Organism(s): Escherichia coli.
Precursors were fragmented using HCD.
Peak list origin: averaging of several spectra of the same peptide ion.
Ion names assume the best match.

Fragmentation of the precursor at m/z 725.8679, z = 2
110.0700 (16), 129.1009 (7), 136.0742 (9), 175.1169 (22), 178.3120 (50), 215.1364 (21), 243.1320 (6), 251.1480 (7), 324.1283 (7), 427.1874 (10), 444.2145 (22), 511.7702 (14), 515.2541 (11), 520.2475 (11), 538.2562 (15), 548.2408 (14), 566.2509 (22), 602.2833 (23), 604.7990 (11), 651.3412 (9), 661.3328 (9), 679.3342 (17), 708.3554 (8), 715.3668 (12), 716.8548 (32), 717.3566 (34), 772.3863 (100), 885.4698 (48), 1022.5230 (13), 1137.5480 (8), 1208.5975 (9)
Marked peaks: 110.07 Imm-H, 175.12 y1, 215.14 a2, 243.13 b2, 251.15 internal-HL, 324.13 internal-ADH, 427.19 y4-17, 444.21 y4, 511.77 y10^2, 515.25 y5, 538.26 a5, 548.24 b5-18, 566.25 b5, 602.28 y6, 604.80 y12^2, 651.34 a6, 661.33 y13^2, 679.33 b6, 715.37 y7, 716.85 prec-18^2, 717.36 prec-17^2, 772.39 y8, 885.47 y9, 1022.52 y10, 1137.55 y11, 1208.60 y12
Best match: EIADHLGLSAPGDR [99%]
PTMs: none
Formula: C61H99N19O22
Calculated monoisotopic mass: 1449.7212 Da
Share of listed intensity explained: 86%
Cleavages seen: 11 of 13
Protein match: Bifunctional aldehyde-alcohol dehydrogenase AdhE (adhE, P0A9Q7)
Protein positions: 777-790
Organism: Escherichia coli
Order not fixed by the main ion series: P11-D13